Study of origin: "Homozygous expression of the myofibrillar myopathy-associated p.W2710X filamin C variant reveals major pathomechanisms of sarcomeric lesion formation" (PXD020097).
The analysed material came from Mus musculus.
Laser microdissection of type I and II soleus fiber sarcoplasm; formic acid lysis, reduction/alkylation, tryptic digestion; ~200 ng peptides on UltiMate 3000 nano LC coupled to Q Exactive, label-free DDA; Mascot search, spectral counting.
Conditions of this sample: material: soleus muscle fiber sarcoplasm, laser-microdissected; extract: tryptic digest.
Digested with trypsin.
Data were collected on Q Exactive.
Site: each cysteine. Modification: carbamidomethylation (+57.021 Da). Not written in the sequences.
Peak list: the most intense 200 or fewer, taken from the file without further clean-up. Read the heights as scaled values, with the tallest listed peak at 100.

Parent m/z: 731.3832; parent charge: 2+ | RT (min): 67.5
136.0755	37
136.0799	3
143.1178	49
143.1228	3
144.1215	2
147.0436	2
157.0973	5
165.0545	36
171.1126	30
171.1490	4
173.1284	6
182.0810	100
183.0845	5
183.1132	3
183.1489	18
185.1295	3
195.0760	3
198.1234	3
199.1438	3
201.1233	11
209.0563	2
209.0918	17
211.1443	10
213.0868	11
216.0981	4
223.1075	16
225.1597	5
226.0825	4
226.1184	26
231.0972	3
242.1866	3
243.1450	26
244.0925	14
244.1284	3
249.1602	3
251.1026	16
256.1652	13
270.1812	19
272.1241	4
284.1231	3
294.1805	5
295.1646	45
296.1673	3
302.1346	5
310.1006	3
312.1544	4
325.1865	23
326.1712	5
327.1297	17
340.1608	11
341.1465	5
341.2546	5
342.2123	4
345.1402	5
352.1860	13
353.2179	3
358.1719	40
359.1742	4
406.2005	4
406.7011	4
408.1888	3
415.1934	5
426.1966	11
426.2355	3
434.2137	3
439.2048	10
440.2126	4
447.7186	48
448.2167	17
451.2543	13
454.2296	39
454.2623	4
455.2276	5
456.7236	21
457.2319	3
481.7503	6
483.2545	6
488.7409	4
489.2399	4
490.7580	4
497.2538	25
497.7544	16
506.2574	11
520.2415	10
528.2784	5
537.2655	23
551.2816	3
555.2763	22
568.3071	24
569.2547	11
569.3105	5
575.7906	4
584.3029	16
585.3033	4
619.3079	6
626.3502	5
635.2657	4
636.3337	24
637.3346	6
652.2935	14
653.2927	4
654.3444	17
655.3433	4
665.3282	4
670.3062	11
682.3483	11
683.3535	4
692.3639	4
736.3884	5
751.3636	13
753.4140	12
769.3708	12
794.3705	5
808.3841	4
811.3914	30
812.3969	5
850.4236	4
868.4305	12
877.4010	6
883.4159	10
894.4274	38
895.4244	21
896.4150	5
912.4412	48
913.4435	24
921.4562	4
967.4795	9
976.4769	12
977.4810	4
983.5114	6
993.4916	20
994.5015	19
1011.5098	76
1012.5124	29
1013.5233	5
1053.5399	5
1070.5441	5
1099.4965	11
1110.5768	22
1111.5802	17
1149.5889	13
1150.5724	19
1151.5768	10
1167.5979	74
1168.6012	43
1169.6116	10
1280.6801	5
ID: NKDPLNETVVGLY - 0.99
Calculated monoisotopic mass: 1460.7511 Da; Error: +0.5 ppm; Intensity explained: 75%; Bond coverage: 10 of 12; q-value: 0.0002; Termini: one end was not made by the enzyme
Explained peaks:
136.08,immonium Y
143.12,internal-GL-28
144.12,internal-GL-28 M+1
157.10,internal-VG
171.11,internal-GL
171.15,internal-VV-28
173.13,internal-TV-28
182.08,y1
183.08,y1 M+1
183.11,internal-TV-18
183.15,internal-PL-28
199.14,internal-VV
201.12,internal-TV
211.14,internal-PL
213.09,internal-DP
216.10,internal-NE-28
226.08,internal-NE-18
226.12,b2-17
231.10,internal-ET
243.15,b2
244.09,internal-NE
244.13,internal-KD
256.17,internal-VVG
270.18,internal-VGL
295.16,y2
296.17,y2 M+1
325.19,internal-PLN
326.17,internal-DPL
327.13,internal-NET-18
340.16,b3-18
341.15,b3-17
345.14,internal-NET
352.19,y3
358.17,b3
359.17,b3 M+1
406.20,b7^2
406.70,b7^2 M+1
440.21,internal-DPLN
447.72,b8-18^2
448.22,b8-18^2 M+1
451.25,y4
454.23,internal-PLNE
454.26,internal-KDPL
456.72,b8^2
497.25,b9-18^2
497.75,b9-18^2 M+1
506.26,b9^2
551.28,b5-17
555.28,internal-PLNET
568.31,b5
569.31,b5 M+1
575.79,b11-17^2
584.30,b11^2
654.34,internal-PLNETV
655.34,internal-PLNETV M+1
665.33,b6-17
682.35,b6
683.35,b6 M+1
794.37,b7-17
811.39,b7
812.40,b7 M+1
894.43,b8-18
895.42,b8-18 M+1
912.44,b8
913.44,b8 M+1
983.51,a9
993.49,b9-18
994.50,b9-18 M+1
1011.51,b9
1012.51,b9 M+1
1013.52,b9 M+2
1110.58,b10
1111.58,b10 M+1
1149.59,b11-18
1150.57,b11-17
1151.58,b11-17 M+1
1167.60,b11
1168.60,b11 M+1
1169.61,b11 M+2
1280.68,b12